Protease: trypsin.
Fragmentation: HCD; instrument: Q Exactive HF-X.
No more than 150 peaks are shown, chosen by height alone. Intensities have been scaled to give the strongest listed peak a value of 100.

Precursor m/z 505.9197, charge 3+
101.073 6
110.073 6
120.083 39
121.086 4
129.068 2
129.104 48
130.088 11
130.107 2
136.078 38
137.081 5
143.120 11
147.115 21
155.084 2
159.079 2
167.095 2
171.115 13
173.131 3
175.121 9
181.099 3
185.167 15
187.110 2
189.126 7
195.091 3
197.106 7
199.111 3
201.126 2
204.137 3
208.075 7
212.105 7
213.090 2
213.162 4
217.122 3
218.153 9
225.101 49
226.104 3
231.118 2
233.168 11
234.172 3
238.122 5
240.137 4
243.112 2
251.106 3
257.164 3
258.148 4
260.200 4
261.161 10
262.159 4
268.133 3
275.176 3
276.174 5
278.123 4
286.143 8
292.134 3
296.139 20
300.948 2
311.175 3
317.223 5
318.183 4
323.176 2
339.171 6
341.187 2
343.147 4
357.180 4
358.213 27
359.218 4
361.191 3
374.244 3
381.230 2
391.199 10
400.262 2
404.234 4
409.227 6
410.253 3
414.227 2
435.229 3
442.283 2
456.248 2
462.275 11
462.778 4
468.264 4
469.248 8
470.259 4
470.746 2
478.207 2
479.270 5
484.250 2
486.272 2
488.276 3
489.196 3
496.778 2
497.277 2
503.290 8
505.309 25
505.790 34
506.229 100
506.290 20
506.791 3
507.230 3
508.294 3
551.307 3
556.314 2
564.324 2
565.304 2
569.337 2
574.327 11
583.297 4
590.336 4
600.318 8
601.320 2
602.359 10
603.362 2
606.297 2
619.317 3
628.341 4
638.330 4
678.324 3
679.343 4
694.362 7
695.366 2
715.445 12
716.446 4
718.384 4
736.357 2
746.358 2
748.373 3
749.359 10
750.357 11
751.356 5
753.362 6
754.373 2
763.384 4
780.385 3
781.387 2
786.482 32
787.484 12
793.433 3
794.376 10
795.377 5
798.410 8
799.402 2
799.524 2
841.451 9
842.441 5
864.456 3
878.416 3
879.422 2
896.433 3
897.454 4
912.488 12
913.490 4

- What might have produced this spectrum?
  FKQFSDYNQPNK, 99%

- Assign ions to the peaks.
  y1 at 147.115, y2 at 261.161, y3 at 358.213, y4 at 486.272, y5 at 600.318, y6 at 763.384, y7 at 878.416, b2 at 276.174, b3 at 404.234, b4 at 551.307, b6 at 753.362, y1-H2O at 129.104, y1-NH3 at 130.088, y3-NH3 at 341.187, y4-H2O at 468.264, y4-NH3 at 469.248, y5-NH3 at 583.297, y6-NH3 at 746.358, imm Q at 101.073, imm F at 120.083, imm Y at 136.078, imm F isotope at 121.086, y1-H2O isotope at 130.107, imm Y isotope at 137.081, y3 isotope at 359.218, y5 isotope at 601.320, y7 isotope at 879.422